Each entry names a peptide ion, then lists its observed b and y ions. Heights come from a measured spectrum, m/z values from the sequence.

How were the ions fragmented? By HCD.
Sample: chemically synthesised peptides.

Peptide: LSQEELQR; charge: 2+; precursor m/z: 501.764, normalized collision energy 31
175.1190;547 "y1"
201.1234;795 "b2"
303.1775;441 "y2"
329.1819;157 "b3"
401.7063;166 "y6^2"
416.2616;313 "y3"
445.2223;152 "y7^2"
545.3042;426 "y4"
674.3468;991 "y5"
802.4053;789 "y6"
889.4374;1000 "y7"

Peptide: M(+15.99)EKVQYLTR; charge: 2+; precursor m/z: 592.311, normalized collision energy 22
175.1190;220 "y1"
276.1666;175 "y2"
277.0853;451 "b2"
389.2507;104 "y3"
390.2242;158 "y6^2"
405.1802;253 "b3"
454.2716;598 "y7^2"
504.2487;377 "b4"
505.2548;64 "b8^2"
552.3140;479 "y4"
632.3073;149 "b5"
680.3726;795 "y5"
779.4410;1000 "y6"
907.5359;404 "y7"
908.4546;139 "b7"
1009.5023;72 "b8"

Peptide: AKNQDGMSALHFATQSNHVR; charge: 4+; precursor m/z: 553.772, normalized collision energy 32
175.1190;399 "y1"
200.1394;722 "b2"
206.1268;187 "y3^2"
274.1874;230 "y2"
306.6642;187 "y5^2"
314.1823;189 "b3"
399.5355;546 "y10^3"
411.2463;413 "y3"
421.2174;135 "y7^2"
456.7359;235 "y8^2"
489.9199;211 "y13^3"
530.2701;901 "y9^2"
552.6072;204 "y15^3"
557.2678;151 "b5"
577.2746;263 "b11^2"
590.9495;204 "y16^3"
598.7996;982 "y10^2"
612.3212;636 "y5"
655.3416;396 "y11^2"
671.6500;156 "y18^3"
686.3273;223 "b13^2"
690.8602;418 "y12^2"
714.3483;175 "y19^3"
734.3762;1000 "y13^2"
740.3798;393 "y6"
745.3298;171 "b7"
799.8964;142 "y14^2"
828.4072;690 "y15^2"
832.3618;139 "b8"
841.4275;541 "y7"
885.9207;937 "y16^2"
903.3989;197 "b9"
912.4646;593 "y8"
1059.5330;613 "y9"

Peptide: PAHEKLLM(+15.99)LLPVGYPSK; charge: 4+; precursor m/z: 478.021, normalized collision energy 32
147.1128;104 "y1"
166.1024;44 "y3^2"
169.0972;39 "b2"
234.1448;190 "y2"
306.1561;59 "b3"
312.8372;62 "b8^3"
331.1976;1000 "y3"
350.5319;51 "b9^3"
374.2054;186 "y7^2"
388.2266;47 "b10^3"
395.2345;24 "b7^2"
435.1987;62 "b4"
468.7522;379 "b8^2"
494.2609;70 "y4"
525.2943;823 "b9^2"
551.2824;526 "y5"
563.2936;23 "b5"
581.8363;294 "b10^2"
630.3627;10 "b11^2"
650.3508;115 "y6"
676.3777;75 "b6"
747.4036;470 "y7"
789.4617;79 "b7"
936.4971;50 "b8"
1049.5812;26 "b9"
1162.6653;27 "b10"

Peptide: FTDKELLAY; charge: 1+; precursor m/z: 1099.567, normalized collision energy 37
249.1234;551 "b2"
253.1183;79 "y2"
364.1503;297 "b3"
492.2453;391 "b4"
621.2878;1000 "b5"
734.3719;181 "b6"

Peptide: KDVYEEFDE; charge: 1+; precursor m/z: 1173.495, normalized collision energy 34
148.0604;59 "y1"
244.1292;1000 "b2"
263.0874;148 "y2"
343.1976;826 "b3"
410.1558;146 "y3"
506.2609;610 "b4"
539.1984;55 "y4"
635.3035;648 "b5"
764.3461;635 "b6"
831.3043;48 "y6"
911.4146;300 "b7"
1026.4415;345 "b8"